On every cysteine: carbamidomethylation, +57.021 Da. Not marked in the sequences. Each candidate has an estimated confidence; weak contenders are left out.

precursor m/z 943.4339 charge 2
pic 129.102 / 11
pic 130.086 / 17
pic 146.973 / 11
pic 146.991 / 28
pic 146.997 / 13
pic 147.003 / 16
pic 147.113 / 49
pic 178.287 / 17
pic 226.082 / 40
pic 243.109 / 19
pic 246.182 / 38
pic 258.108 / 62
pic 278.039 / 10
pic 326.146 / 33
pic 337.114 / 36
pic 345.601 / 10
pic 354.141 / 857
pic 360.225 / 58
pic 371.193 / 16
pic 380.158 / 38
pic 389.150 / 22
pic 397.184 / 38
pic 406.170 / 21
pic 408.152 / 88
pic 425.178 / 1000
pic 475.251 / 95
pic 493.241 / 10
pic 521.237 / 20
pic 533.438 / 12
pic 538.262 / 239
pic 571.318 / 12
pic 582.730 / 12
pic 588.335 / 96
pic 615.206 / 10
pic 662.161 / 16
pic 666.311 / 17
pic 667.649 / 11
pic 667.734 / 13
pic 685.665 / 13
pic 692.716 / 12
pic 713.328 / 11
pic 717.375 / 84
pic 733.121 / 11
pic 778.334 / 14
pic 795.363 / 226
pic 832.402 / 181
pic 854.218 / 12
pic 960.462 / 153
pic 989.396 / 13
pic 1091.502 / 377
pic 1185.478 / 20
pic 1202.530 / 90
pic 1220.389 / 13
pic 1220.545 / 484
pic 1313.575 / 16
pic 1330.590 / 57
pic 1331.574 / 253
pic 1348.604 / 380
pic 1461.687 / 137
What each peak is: y1-H2O 129.10; y1-NH3 130.09; y1 147.11; b2 226.08; NQ internal 243.11; y2 246.18; QE internal 258.11; a3 326.15; b3-NH3 337.11; b3 354.14; y3 360.23; LQE internal 371.19; QEM internal 389.15; a4 397.18; b4-NH3 408.15; b4 425.18; y4 475.25; b5-NH3 521.24; b5 538.26; y5 588.34; y6 717.38; b7-NH3 778.33; b7 795.36; y7 832.40; y8 960.46; y9 1091.50; y10-H2O 1202.53; y10 1220.55; y11-H2O 1330.59; y11-NH3 1331.57; y11 1348.60; y12 1461.69
Assignment: (-17.03)-QNQALQEMQDELDNVK, probability 99%
Formula: C77H124N22O31S
Precursor error: +0.5 ppm
Matched intensity: 93%
Bonds covered: 14 of 15
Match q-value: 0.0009
Residues the ladder does not order: Q1-N2

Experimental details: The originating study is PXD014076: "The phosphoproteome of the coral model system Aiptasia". organism=Exaiptasia diaphana. Phosphoproteomics of the sea anemone Aiptasia comparing aposymbiotic (symbiont-free) and symbiotic anemones. Proteins were subjected to digestion with trypsin. Note that fragments of known charge are reported as if singly charged.